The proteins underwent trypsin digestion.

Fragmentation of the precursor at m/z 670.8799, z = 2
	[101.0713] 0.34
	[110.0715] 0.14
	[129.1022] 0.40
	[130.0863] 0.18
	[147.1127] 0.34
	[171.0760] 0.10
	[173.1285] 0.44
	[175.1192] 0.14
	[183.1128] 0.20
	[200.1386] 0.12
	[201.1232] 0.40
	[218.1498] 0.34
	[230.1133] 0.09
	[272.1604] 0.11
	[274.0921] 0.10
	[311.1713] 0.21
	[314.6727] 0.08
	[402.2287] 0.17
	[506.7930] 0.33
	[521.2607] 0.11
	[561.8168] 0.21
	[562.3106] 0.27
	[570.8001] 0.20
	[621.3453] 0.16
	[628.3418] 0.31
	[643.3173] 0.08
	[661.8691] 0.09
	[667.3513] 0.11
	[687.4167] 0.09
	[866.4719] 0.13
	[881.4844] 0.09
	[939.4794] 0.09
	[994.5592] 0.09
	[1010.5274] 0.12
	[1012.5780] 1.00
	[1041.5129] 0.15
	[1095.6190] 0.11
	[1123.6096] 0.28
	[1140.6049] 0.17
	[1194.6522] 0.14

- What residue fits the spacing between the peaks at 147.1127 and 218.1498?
  The residue matching the gap of 71.0371 is alanine (A), residue mass 71.0371.

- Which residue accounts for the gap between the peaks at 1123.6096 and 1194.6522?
  The spacing of 71.0426 matches alanine (A), whose residue mass is 71.0371.

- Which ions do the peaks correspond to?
  m/z 147.1127: y1
m/z 218.1498: y2
m/z 687.4167: y6
m/z 1012.5780: y9
m/z 506.7930: y9++
m/z 621.3453: y11++
m/z 201.1232: b2
m/z 1010.5274: b9
m/z 1123.6096: b10
m/z 562.3106: b10++
m/z 1194.6522: b11
m/z 129.1022: y1-H2O
m/z 130.0863: y1-NH3
m/z 200.1386: y2-H2O
m/z 994.5592: y9-H2O
m/z 561.8168: y10-H2O++
m/z 183.1128: b2-H2O
m/z 311.1713: b3-H2O
m/z 173.1285: a2
m/z 1095.6190: a10
m/z 661.8691: p-H2O++
m/z 230.1133: TQ internal
m/z 101.0713: imm(Q)

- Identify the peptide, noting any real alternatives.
  VTQPLDREAIAK
Match confidence: confident, 99%

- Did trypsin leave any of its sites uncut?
  Missed sites: 1, after R7.

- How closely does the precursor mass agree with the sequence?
  Taking 670.8803 as the calculated m/z, the error equals -0.5 ppm.